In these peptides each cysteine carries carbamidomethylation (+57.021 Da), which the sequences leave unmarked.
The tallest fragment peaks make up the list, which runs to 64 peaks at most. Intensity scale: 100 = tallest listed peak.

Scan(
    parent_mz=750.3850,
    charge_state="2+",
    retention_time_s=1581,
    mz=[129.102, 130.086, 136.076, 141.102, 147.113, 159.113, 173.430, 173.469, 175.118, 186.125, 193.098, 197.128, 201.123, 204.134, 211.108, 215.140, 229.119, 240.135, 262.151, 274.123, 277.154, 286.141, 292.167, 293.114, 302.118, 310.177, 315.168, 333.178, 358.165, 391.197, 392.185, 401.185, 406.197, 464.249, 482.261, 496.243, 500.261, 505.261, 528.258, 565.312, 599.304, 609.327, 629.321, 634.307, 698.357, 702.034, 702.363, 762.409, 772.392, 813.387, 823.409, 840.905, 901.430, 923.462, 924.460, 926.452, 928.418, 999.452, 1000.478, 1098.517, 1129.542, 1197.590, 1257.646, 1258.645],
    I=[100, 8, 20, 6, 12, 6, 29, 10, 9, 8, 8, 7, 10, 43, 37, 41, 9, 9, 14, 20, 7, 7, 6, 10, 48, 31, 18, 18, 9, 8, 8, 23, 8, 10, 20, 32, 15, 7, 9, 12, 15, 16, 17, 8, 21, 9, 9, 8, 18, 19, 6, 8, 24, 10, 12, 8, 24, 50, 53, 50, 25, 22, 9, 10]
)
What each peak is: y1 = 147.113, y2 = 204.134, y3 = 333.178, y4 = 496.243, y5 = 609.327, y6 = 772.392, y7 = 901.430, y9 = 1129.542, y10 = 1257.646, y10++ = 629.321, y1-H2O = 129.102, y1-NH3 = 130.086, y2-H2O = 186.125, y3-H2O = 315.168, b4-H2O = 482.261, a2 = 215.140, int. EVE = 358.165, int. VEY = 392.185, int. EYL = 406.197, imm. Y = 136.076, y10 isotope = 1258.645
Candidates, best first: {"EIKEVEYLYEGK": "99%"}
Modifications: none
Molecular formula: C69H106N14O23
Calculated mass: 1498.7555 Da
Intensity explained: 40%
Species: Fusobacterium nucleatum
Observed mass: 1498.755 Da

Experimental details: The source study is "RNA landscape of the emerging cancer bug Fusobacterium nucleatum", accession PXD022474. Sample from Fusobacterium nucleatum subsp. nucleatum ATCC 23726. Conditions of this sample: strain: ATCC 23726. The protease used was trypsin. For these measurements the instrument was Orbitrap Fusion and fragmentation was done by HCD.